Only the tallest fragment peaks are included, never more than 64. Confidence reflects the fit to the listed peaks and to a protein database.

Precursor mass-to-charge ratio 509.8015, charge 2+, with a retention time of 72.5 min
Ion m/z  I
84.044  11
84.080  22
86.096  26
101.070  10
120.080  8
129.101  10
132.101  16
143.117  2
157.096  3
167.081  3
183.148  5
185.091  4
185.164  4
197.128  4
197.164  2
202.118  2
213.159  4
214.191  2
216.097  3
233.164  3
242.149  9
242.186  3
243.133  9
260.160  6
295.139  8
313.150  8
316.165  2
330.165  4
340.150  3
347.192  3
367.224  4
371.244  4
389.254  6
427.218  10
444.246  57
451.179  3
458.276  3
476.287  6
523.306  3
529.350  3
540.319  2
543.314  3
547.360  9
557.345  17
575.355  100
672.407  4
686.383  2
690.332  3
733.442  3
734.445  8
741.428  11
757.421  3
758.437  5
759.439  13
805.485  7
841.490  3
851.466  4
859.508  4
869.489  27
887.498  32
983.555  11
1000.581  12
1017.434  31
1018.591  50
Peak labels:
* 84.044 = immonium Q-NH3
* 84.080 = immonium K-NH3
* 86.096 = immonium L/I
* 101.070 = immonium Q
* 120.080 = immonium F
* 132.101 = y1
* 157.096 = int. PS-CO
* 167.081 = int. PS-H2O
* 185.091 = int. PS
* 197.128 = int. VP
* 214.191 = a2
* 216.097 = int. SQ
* 242.149 = y2-H2O
* 242.186 = b2
* 243.133 = y2-NH3
* 260.160 = y2
* 295.139 = int. PSQ-H2O
* 313.150 = int. PSQ
* 330.165 = y3-NH3
* 347.192 = y3
* 371.244 = b3-H2O
* 389.254 = b3
* 427.218 = y4-NH3
* 444.246 = y4
* 458.276 = b4-H2O
* 476.287 = b4
* 543.314 = y5
* 547.360 = a5
* 557.345 = b5-H2O
* 575.355 = b5
* 672.407 = b6
* 741.428 = b7-H2O
* 759.439 = b7
* 859.508 = a8
* 869.489 = b8-H2O
* 887.498 = b8
* 1018.591 = precursor
Leading candidate: KLFSVPSQL (high)
PTMs: none
Calculated mass: 1017.5859 Da
Mass error: +2.5 ppm
Matched intensity: 78%
Cleavages seen: 7 of 8
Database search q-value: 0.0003
Species: Homo sapiens
Precursor neutral mass: 1017.588 Da

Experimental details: Source species: Homo sapiens. Experimental condition: run type: fraction series; strain: SK-N-MC expressing HLA-A*02:01; material: cells; health: Ewing sarcoma; treatment: untreated; extract: HLA class I peptides (bb7.2 immunoprecipitation); fraction: 5. The workflow contained no protease digestion step. MS/MS acquired on Orbitrap Fusion.